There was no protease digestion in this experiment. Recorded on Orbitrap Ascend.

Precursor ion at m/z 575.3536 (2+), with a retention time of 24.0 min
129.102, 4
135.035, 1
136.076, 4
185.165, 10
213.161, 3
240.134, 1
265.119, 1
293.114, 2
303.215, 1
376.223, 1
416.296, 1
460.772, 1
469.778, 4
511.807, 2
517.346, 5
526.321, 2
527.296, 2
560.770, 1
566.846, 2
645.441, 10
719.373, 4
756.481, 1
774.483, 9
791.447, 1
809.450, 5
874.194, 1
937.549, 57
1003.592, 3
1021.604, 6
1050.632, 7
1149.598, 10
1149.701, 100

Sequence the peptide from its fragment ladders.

The precursor at m/z 575.3536 with charge 2+ has a neutral mass of 1148.693 Da.

Take water plus a proton (19.018) as the start and read the y series from the C-terminus:
y2 303.215: +284.197 = a gap that may be K + R (this step gives no order)
y3 416.296: +113.081 = L/I
y4 517.346: +101.050 = T
y5 645.441: +128.095 = K
y6 774.483: +129.042 = E
y7 937.549: +163.066 = Y
y8 1050.632: +113.083 = L/I
Whole peptide (MH+) minus the last y ion: 99.07 = V

b ladder, read from the N-terminal end, beginning with a proton (1.007):
b2 213.161: +212.154 = a gap that may be L/I + V (this step gives no order)
b3 376.223: +163.062 = Y
b? 1003.592: +627.369 = a gap that this step does not resolve
End of the b ladder to MH+ - H2O: 128.10 = K

Between the cleavages of b 1003.592 and y 303.215, by the precursor mass: 156.10 = R

Peptide match VIYEKTIRK; calc. mass 1148.692 Da. These steps cannot tell L from I.

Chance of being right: 99%
Explained peaks: 129.10 (y1-H2O), 136.08 (immonium Y), 185.17 (a2), 213.16 (b2), 265.12 (int YE-CO), 293.11 (int YE), 303.22 (y2), 376.22 (b3), 416.30 (y3), 517.35 (y4), 566.85 (prec-NH3^2), 645.44 (y5), 774.48 (y6), 937.55 (y7), 1003.59 (b8), 1050.63 (y8), 1149.70 (prec)